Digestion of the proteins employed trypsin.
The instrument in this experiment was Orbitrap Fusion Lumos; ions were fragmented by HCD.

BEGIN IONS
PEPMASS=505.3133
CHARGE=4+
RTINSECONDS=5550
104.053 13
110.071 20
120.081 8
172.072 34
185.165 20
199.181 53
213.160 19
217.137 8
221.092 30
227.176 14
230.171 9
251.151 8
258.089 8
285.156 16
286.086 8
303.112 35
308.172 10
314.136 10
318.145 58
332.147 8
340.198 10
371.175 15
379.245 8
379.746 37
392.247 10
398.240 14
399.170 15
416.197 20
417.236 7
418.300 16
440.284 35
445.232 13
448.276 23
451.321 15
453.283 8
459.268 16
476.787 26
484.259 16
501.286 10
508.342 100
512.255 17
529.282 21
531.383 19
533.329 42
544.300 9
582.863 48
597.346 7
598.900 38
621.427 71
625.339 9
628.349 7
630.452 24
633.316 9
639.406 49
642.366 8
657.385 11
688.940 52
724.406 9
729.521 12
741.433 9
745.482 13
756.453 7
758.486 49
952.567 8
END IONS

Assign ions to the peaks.
104.053 [immonium M], 110.071 [immonium H], 172.072 [internal-GN], 185.165 [internal-IV-CO], 199.181 [a2], 213.160 [internal-IV], 227.176 [b2], 251.151 [internal-HL], 285.156 [internal-LGN], 303.112 [internal-GNM], 308.172 [internal-LGH], 332.147 [internal-GHH], 379.746 [y4 2+], 398.240 [b4], 416.197 [internal-LGNM], 445.232 [internal-LGHH], 448.276 [y5 2+], 451.321 [y1], 476.787 [y6 2+], 501.286 [a5], 508.342 [y2], 512.255 [b5-NH3], 529.282 [b5], 533.329 [y7 2+], 582.863 [y8 2+], 621.427 [y3], 625.339 [b6-NH3], 639.406 [y9 2+], 642.366 [b6], 688.940 [y10 2+], 724.406 [b7-NH3], 741.433 [b7], 745.482 [y11 2+], 758.486 [y4], 952.567 [y6]

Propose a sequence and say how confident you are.
1. LLGNMIVIVLGHHLGK(tmtpro) (prob. 99%)